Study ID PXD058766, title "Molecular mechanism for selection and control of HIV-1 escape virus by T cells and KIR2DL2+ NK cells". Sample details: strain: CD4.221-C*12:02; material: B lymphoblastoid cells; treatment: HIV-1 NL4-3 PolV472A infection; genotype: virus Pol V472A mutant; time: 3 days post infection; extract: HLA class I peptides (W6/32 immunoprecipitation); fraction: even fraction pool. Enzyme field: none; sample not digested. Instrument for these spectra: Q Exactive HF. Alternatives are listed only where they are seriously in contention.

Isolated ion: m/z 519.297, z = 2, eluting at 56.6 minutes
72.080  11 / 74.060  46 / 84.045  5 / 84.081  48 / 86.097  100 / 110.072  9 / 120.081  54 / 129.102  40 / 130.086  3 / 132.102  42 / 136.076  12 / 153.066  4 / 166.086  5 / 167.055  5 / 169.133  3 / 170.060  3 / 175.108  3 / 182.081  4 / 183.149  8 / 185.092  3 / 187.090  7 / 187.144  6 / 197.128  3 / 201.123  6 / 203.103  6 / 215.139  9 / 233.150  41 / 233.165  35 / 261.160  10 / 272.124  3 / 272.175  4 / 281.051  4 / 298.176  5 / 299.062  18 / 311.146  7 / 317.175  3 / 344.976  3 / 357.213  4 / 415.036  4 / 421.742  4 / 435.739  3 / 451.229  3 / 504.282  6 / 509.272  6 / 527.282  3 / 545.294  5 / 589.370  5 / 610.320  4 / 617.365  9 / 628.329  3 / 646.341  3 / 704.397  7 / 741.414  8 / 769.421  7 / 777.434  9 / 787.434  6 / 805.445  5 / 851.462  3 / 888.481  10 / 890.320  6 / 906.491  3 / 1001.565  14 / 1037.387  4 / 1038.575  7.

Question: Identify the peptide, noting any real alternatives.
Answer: {"FLKDISTTL": "confident"}

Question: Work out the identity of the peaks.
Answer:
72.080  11 ? / 74.060  46 immonium T / 84.045  5 ? / 84.081  48 immonium K-NH3 / 86.097  100 immonium L/I / 110.072  9 ? / 120.081  54 immonium F / 129.102  40 ? / 130.086  3 ? / 132.102  42 y1 / 136.076  12 ? / 153.066  4 ? / 166.086  5 ? / 167.055  5 ? / 169.133  3 ? / 170.060  3 ? / 175.108  3 TT-CO internal / 182.081  4 ? / 183.149  8 ? / 185.092  3 TT-H2O internal / 187.090  7 ? / 187.144  6 ? / 197.128  3 ? / 201.123  6 IS internal / 203.103  6 TT internal / 215.139  9 y2-H2O / 233.150  41 y2 / 233.165  35 a2 / 261.160  10 b2 / 272.124  3 ? / 272.175  4 ? / 281.051  4 ? / 298.176  5 ? / 299.062  18 ? / 311.146  7 ? / 317.175  3 ? / 344.976  3 ? / 357.213  4 LKD internal / 415.036  4 ? / 421.742  4 ? / 435.739  3 ? / 451.229  3 ? / 504.282  6 b4 / 509.272  6 ? / 527.282  3 ? / 545.294  5 ? / 589.370  5 a5 / 610.320  4 ? / 617.365  9 b5 / 628.329  3 ? / 646.341  3 ? / 704.397  7 b6 / 741.414  8 ? / 769.421  7 ? / 777.434  9 y7 / 787.434  6 b7-H2O / 805.445  5 b7 / 851.462  3 ? / 888.481  10 b8-H2O / 890.320  6 ? / 906.491  3 b8 / 1001.565  14 ? / 1037.387  4 ? / 1038.575  7 ?.